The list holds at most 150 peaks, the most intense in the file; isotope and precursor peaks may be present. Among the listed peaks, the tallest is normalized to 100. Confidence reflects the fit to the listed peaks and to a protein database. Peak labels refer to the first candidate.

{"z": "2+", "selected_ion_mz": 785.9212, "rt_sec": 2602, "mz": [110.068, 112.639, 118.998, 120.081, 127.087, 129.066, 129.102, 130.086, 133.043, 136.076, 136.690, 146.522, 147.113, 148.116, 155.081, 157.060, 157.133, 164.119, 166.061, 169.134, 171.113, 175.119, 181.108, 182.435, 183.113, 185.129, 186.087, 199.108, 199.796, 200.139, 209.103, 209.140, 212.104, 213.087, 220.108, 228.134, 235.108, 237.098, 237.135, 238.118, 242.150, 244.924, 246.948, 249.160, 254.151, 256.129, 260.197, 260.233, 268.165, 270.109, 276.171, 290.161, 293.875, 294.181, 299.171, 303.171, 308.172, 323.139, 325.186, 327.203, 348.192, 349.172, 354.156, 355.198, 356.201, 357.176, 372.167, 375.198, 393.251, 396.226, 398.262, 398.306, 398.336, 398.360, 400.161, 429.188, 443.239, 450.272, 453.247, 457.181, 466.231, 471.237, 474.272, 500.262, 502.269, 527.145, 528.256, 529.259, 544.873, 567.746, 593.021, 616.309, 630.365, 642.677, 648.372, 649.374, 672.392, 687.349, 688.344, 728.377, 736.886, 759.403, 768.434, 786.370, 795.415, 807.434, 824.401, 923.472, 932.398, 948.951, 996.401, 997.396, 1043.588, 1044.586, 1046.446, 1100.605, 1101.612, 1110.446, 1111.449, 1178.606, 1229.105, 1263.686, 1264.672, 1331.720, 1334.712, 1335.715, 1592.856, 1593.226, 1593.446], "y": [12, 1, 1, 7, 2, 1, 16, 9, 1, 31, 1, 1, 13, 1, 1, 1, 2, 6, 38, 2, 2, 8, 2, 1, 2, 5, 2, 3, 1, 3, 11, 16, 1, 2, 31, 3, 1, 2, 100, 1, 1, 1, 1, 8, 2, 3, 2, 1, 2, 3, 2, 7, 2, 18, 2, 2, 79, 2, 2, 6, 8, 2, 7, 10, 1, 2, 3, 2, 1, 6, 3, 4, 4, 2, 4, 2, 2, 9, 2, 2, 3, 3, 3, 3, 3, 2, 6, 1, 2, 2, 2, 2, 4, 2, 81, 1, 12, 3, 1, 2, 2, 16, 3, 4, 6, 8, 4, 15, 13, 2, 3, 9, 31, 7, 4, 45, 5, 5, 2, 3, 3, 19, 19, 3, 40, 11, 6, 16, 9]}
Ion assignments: 147.113 [y1 +K], 294.181 [y2 +F], 393.251 [y3 +V], 450.272 [y4 +G], 648.372 [y6 +PT], 1043.588 [y10], 1100.605 [y11 +G], 1334.712 [y13 +AY], 237.135 [b2 +VH], 308.172 [b3 +A], 471.237 [b4 +Y], 528.256 [b5 +G], 795.415 [b8 +PGL], 923.472 [b9 +Q], 129.102 [y1-H2O], 130.086 [y1-NH3], 276.171 [y2-H2O], 630.365 [y6-H2O], 759.403 [y7-NH3], 290.161 [b3-H2O], 209.140 [a2], 443.239 [a4], 500.262 [a5], 127.087 [internal GP-CO], 155.081 [internal GP], 171.113 [internal GL], 181.108 [internal HA-CO], 199.108 [internal PT], 209.103 [internal HA], 212.104 [internal GPG], 235.108 [internal AY], 238.118 [internal PTG-H2O], 242.150 [internal LQ], 256.129 [internal PTG], 268.165 [internal PGL], 299.171 [internal GLQ], 325.186 [internal GPGL], 355.198 [internal PTGV], 372.167 [internal HAY], 396.226 [internal PGLQ], 429.188 [internal HAYG], 502.269 [internal PTGVF], 120.081 [imm(F)], 136.076 [imm(Y)], 148.116 [y1 isotope], 356.201 [internal PTGV isotope], 529.259 [b5 isotope], 649.374 [y6 isotope], 1044.586 [y10 isotope], 1101.612 [y11 isotope], 1335.715 [y13 isotope]
Top hit: VHAYGPGLQPTGVFK [very strong]
Mods: none
Monoisotopic mass: 1569.8304 Da
Precursor mass error: -1.6 ppm
Matched intensity: 63%
Bond coverage: 10 of 14
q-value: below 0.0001
Precursor neutral mass: 1569.828 Da
Residues the ladder does not order: V1-H2, P6-L8, P10-T11

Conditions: Organism of origin: Schistosoma mansoni. Sample conditions: material: esophageal fragment; time: adult, 45 days after mouse infection. Digestion: trypsin.